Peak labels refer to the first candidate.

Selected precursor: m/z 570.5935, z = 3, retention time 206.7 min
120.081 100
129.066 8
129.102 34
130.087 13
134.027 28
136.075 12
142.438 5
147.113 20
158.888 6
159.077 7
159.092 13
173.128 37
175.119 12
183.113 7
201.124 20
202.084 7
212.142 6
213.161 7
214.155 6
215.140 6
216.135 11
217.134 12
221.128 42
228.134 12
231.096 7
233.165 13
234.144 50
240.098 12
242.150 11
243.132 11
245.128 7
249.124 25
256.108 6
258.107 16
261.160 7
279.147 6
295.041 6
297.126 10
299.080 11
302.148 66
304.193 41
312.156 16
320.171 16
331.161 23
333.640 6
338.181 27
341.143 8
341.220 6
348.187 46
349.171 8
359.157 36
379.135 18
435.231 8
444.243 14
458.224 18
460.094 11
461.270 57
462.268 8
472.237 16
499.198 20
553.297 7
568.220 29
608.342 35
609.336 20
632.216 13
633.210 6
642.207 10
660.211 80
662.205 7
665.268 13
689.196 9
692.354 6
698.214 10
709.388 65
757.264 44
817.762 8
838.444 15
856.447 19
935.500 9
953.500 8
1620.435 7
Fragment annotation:
147.11	y1
234.14	y2
348.19	y3
461.27	y4
608.34	y5
709.39	y6
856.45	y7
953.50	y8
201.12	b2
338.18	b3
499.20	b4
660.21	b5
757.26	b6
379.14	b6++
129.10	y1-H2O
130.09	y1-NH3
216.14	y2-H2O
331.16	y3-NH3
444.24	y4-NH3
692.35	y6-NH3
838.44	y7-H2O
935.50	y8-H2O
183.11	b2-H2O
320.17	b3-H2O
173.13	a2
632.22	a5
202.08	int(NS)
217.13	int(PF-CO)
221.13	int(FT-CO)
228.13	int(LN)
233.17	int(FL-CO)
245.13	int(PF)
249.12	int(FT)
261.16	int(FL)
299.08	int(HC(cm))
460.09	int(HC(cm)C(cm))
120.08	immonium F
Putative peptide: SIHC(cm)C(cm)PPFTFLNSK [secure, 99%]
Mods: carboxymethylation on C4 and carboxymethylation on C5 | Molecular formula: C76H112N18O23S2 | Calculated mass: 1708.7589 Da | Error: -0.1 ppm | Intensity explained: 63% | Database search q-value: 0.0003 | Measured neutral mass: 1708.759 Da | Stretches of unproven order: S1-I2

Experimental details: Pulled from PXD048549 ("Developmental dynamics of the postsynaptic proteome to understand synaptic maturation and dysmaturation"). The study's record names Callithrix jacchus and Mus musculus. Experimental condition: health: normal; time: adult; extract: postsynaptic density fraction. Cleaved with trypsin. Acquisition: HCD on Q Exactive HF-X.